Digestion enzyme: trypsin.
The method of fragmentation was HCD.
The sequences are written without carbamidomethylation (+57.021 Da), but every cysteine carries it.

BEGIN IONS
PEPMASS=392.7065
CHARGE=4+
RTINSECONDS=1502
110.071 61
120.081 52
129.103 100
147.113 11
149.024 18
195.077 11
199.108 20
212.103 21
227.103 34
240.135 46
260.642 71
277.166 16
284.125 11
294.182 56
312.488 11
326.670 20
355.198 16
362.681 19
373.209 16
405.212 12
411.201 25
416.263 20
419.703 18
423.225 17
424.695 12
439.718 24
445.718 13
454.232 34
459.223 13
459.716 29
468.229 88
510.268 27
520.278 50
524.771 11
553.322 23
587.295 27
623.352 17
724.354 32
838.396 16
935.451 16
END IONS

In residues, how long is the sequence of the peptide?
Peptide length = 13 residues.

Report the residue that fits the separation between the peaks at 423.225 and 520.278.
The peaks are 97.053 apart, matching proline (P) with residue mass 97.053.

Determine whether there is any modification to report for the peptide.
No reportable modification.

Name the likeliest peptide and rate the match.
#1 PNHFRPEGLPEKF	99%

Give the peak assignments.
[(468.229, "b8^2"), (260.642, "y4^2"), (110.071, "immonium H"), (294.182, "y2"), (120.081, "immonium F"), (520.278, "y4"), (227.103, "int. PE"), (459.716, "b8-NH3^2"), (439.718, "b7^2"), (212.103, "b2"), (326.670, "b5^2"), (199.108, "int. PE-CO"), (423.225, "y3"), (935.451, "b8"), (355.198, "int. PEK"), (459.223, "b8-H2O^2"), (405.212, "y3-H2O"), (312.488, "b8^3"), (284.125, "int. PEG"), (195.077, "b2-NH3"), (524.771, "b9^2")]

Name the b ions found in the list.
b2, b5, b7, b8 and b9.

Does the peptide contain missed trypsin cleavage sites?
The chain stayed uncut after K12, which makes 1.

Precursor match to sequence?
theoretical_mz=392.7059; error=+1.6 ppm.

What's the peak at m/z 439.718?
The signal at m/z 439.718 corresponds to b7^2, namely the first 7 residues (PNHFRPE), charge 2+.